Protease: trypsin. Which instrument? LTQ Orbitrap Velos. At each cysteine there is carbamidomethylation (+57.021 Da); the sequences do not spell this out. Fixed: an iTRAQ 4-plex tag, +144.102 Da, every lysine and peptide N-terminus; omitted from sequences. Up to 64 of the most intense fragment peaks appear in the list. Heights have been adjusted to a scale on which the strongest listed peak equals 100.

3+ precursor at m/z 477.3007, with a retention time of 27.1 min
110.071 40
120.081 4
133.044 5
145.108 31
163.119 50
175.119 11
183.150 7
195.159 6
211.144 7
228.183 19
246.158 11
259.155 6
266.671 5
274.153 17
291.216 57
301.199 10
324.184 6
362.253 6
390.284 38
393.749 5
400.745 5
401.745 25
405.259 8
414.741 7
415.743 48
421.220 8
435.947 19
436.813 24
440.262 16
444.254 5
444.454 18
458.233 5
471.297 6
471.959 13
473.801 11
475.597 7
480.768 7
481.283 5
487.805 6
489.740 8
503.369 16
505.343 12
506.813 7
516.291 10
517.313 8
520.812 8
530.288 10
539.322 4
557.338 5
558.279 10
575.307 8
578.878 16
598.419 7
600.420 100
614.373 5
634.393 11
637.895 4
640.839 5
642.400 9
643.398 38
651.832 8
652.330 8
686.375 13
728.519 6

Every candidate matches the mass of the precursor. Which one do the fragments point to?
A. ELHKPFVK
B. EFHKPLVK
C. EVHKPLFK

Answer: B

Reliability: very high, 99%
Fragment assignments: 110.071 -> immonium H, 120.081 -> immonium F, 145.108 -> cleaved tag, 183.150 -> internal PL-CO, 211.144 -> internal PL, 246.158 -> a1, 274.153 -> b1, 291.216 -> y1, 390.284 -> y2, 415.743 -> b4 2+, 421.220 -> b2, 436.813 -> y5 2+, 471.297 -> parent-H2O 3+, 503.369 -> y3, 505.343 -> y6 2+, 520.812 -> b6 2+, 530.288 -> a3, 557.338 -> internal FHK, 558.279 -> b3, 578.878 -> y7 2+, 600.420 -> y4